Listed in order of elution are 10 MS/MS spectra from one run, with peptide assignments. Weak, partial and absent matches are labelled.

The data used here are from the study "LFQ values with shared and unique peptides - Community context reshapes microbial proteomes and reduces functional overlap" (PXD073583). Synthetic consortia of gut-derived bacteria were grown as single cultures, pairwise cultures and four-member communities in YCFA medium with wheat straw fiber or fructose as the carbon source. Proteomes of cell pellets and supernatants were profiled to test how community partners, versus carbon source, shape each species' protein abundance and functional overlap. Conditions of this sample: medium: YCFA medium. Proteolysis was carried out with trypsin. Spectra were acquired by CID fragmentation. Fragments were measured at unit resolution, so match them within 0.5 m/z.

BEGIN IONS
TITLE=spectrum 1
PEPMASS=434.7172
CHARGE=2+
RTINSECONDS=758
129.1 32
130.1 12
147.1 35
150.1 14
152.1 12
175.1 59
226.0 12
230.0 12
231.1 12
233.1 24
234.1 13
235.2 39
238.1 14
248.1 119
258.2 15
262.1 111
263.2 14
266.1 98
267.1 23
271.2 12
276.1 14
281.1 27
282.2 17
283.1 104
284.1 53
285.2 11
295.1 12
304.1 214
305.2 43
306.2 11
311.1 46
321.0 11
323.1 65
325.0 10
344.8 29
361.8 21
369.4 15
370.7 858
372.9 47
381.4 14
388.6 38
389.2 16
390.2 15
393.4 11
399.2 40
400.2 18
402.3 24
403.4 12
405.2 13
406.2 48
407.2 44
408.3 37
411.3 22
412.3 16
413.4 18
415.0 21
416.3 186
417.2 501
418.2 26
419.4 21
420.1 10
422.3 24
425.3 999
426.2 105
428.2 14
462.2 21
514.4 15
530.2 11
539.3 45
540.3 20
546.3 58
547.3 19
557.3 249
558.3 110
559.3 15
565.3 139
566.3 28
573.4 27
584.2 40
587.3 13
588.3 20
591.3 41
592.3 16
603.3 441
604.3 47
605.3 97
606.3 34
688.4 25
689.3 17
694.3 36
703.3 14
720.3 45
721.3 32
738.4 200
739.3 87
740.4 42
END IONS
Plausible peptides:
* GAHGIEER	highly likely, 85%
* other	less likely, 15%
Modifications: none
Measured neutral mass: 867.420 Da
Order not shown by the fragments: G1-A2, I5-E6
Fragment ions: b2 = 129.1, y1 = 175.1, b3-H2O = 248.1, b3 = 266.1, b6 2+ = 283.1, y2 = 304.1, b4 = 323.1, y6 2+ = 370.7, precursor-H2O 2+ = 425.3, y4 = 546.3, b6 = 565.3, b6 isotope = 566.3, y5 = 603.3, y5 isotope = 604.3, b7 = 694.3

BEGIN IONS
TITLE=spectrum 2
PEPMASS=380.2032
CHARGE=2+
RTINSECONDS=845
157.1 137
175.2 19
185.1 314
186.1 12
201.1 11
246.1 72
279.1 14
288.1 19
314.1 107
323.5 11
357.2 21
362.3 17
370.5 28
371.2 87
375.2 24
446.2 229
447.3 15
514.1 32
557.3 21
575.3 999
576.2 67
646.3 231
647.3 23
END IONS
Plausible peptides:
* IAEAEAR	highly likely, 95%
Modifications: none
Taxon: Butyrivibrio fibrisolvens
Measured neutral mass: 758.392 Da
Order not shown by the fragments: none
Fragment ions: a2 or y1-H2O = 157.1, y1 = 175.2, b2 = 185.1, y2 = 246.1, b3 = 314.1, precursor-H2O 2+ = 371.2, y3 = 375.2, y4 = 446.2, y4 isotope = 447.3, b5 = 514.1, y5 = 575.3, y5 isotope = 576.2, y6 = 646.3, y6 isotope = 647.3

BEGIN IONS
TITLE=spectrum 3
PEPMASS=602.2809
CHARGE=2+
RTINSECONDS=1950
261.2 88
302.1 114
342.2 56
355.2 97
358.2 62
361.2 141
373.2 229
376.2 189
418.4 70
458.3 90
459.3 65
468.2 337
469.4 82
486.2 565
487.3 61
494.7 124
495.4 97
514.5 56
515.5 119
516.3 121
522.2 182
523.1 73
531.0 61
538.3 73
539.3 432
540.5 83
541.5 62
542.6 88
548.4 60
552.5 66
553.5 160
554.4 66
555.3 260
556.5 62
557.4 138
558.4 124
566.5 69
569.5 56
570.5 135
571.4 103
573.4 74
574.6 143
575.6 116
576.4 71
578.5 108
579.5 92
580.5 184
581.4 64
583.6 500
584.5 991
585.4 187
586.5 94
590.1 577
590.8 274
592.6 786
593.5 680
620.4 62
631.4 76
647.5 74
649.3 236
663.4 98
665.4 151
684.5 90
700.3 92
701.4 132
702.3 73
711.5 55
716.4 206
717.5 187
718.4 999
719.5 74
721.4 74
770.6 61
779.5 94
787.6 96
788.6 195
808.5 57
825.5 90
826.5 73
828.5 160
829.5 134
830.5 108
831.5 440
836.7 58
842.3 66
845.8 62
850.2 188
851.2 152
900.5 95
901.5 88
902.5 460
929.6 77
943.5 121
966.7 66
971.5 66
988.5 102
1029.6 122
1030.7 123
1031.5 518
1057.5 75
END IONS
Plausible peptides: not identified
Measured neutral mass: 1202.547 Da

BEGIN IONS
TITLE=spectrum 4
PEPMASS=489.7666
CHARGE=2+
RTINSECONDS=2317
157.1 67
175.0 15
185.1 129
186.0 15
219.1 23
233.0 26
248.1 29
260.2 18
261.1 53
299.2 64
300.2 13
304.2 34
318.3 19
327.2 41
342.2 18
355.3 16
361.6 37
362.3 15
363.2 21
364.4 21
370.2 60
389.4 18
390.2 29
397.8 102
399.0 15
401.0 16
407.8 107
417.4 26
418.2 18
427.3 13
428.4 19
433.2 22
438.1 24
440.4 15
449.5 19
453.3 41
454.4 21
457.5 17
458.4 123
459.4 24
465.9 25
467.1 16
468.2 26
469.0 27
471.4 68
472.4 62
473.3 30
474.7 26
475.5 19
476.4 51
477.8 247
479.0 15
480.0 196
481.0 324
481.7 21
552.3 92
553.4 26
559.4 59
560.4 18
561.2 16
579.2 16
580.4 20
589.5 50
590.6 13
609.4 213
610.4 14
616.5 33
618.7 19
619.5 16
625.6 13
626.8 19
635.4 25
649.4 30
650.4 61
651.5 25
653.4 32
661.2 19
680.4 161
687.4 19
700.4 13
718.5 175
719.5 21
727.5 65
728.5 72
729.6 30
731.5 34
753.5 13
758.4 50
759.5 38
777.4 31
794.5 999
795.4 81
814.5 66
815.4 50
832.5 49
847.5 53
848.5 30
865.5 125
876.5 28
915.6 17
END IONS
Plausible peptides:
* LANADSFIK	almost certain, 99%
Modifications: none
Taxon: Butyrivibrio fibrisolvens
Measured neutral mass: 977.519 Da
Order not shown by the fragments: D5-I8
Fragment ions: a2 = 157.1, b2 = 185.1, b3 = 299.2, b4 = 370.2, y7 2+ = 397.8, b5-NH3 = 468.2, precursor-H2O 2+ = 481.0, y5 = 609.4, y5 isotope = 610.4, y6 = 680.4, y7-NH3 = 777.4, y7 = 794.5, y7 isotope = 795.4, b8-H2O = 814.5, b8 = 832.5, y8-H2O = 847.5, y8 = 865.5

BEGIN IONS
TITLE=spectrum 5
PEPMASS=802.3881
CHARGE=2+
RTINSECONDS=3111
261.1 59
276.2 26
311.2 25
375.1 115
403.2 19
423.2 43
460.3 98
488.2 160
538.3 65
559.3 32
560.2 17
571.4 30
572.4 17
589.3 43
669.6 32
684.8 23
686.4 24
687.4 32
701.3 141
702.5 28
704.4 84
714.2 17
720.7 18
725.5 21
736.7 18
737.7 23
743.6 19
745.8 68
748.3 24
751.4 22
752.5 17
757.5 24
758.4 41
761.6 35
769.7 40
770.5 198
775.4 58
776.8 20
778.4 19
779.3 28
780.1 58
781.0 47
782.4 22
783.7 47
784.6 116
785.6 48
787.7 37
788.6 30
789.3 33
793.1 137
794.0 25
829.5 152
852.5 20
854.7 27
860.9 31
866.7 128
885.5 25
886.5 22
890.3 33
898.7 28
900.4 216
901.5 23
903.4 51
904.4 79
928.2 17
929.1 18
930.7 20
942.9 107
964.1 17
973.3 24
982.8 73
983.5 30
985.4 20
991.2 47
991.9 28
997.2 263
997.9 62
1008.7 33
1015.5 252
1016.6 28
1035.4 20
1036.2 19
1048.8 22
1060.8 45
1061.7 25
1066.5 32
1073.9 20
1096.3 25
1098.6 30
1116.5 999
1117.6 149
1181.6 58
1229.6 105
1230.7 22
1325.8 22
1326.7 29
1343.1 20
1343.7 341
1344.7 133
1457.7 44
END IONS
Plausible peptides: unassigned
Measured neutral mass: 1602.762 Da

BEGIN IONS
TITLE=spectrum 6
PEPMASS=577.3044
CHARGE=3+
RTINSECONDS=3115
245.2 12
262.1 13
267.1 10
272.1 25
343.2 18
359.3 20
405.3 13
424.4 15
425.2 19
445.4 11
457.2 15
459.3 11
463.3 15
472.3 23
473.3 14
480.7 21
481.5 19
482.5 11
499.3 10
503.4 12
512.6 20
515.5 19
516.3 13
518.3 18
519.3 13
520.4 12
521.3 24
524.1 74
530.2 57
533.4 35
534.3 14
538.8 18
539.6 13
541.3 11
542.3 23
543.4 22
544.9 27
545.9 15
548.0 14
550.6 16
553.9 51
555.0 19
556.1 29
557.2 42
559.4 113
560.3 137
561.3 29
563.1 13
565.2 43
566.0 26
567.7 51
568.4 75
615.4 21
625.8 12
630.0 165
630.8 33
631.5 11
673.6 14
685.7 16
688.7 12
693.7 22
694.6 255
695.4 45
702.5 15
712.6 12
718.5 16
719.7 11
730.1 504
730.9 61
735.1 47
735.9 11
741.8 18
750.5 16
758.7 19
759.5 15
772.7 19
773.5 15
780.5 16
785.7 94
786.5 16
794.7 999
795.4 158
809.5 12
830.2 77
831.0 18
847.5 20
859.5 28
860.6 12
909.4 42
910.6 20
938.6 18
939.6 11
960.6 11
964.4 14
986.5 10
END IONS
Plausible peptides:
* AAEAELGQIESQLKDK	almost certain, 98%
Modifications: none
Taxon: Butyrivibrio fibrisolvens
Measured neutral mass: 1728.891 Da
Order not shown by the fragments: L6-G7, E10-K14, D15-K16
Fragment ions: b3 = 272.1, b5 = 472.3, y8 2+ = 480.7, y9 2+ = 544.9, y11 2+ = 630.0, y12 2+ = 694.6, y13 2+ = 730.1, b14 2+ = 735.1, y14-H2O 2+ = 785.7, y14 2+ = 794.7, y7 = 847.5

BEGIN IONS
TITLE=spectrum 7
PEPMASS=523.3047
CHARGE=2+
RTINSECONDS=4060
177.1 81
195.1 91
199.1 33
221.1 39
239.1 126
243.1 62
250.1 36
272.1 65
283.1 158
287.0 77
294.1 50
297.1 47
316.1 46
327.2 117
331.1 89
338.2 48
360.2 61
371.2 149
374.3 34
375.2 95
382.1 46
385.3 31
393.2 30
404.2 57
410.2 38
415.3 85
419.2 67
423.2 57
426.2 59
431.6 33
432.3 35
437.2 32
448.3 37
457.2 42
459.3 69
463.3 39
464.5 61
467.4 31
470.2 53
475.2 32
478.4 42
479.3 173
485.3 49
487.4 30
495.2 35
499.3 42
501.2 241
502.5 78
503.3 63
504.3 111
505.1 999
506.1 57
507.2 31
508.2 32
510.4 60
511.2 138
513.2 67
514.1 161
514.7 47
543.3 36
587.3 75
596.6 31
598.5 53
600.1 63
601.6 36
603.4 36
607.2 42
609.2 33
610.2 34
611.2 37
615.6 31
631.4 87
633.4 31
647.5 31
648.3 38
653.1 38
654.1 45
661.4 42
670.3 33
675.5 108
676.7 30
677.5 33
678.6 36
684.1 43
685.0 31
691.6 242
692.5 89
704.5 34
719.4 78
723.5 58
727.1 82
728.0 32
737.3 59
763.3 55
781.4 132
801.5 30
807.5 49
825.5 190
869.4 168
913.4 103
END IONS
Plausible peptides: no confident match
Measured neutral mass: 1044.595 Da

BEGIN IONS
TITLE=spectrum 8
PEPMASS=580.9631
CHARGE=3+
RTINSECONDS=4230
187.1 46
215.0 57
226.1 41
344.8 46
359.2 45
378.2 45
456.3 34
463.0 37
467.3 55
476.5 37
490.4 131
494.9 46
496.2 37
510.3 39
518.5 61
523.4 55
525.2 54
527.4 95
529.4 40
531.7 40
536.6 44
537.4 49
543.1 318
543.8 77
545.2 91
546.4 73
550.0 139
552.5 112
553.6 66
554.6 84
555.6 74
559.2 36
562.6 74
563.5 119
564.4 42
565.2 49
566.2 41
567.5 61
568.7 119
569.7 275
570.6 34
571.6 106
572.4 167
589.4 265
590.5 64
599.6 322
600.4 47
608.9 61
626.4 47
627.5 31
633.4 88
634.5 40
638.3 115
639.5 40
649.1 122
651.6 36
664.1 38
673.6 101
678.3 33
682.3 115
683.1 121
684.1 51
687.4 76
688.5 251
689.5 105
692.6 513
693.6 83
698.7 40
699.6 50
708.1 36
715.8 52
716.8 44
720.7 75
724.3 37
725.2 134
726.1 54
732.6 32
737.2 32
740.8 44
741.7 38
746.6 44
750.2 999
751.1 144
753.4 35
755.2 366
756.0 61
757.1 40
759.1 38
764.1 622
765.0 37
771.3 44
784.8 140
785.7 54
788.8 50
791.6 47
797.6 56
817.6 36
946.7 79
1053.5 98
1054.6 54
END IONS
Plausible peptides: unknown
Measured neutral mass: 1739.867 Da

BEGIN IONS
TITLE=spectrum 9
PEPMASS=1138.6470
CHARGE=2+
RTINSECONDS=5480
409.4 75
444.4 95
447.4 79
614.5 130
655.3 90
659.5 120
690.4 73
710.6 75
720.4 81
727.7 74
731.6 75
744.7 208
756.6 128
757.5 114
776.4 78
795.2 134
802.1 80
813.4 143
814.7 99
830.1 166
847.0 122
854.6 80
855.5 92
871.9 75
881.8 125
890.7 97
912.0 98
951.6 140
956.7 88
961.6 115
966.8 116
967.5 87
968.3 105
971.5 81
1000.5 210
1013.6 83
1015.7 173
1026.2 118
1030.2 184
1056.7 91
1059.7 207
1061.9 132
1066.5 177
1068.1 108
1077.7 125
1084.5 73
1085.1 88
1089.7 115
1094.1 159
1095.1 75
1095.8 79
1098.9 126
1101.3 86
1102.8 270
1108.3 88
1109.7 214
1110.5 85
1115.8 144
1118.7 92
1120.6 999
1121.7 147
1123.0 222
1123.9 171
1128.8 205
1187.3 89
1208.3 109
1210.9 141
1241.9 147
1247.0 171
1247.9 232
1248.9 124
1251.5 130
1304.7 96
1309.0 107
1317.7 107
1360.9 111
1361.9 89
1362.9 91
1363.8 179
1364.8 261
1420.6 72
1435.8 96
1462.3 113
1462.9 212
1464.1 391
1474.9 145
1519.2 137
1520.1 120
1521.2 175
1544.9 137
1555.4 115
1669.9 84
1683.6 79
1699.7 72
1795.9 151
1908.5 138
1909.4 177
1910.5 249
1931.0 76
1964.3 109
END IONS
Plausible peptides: no reliable match
Measured neutral mass: 2275.279 Da

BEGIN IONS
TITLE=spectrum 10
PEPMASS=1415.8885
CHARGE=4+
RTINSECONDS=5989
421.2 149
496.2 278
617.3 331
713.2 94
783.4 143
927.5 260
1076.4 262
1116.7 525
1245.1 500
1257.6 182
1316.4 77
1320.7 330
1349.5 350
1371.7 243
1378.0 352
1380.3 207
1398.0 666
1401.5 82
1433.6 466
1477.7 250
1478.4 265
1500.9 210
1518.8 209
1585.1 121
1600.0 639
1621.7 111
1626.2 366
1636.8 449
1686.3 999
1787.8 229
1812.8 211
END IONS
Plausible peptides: none found
Measured neutral mass: 5659.525 Da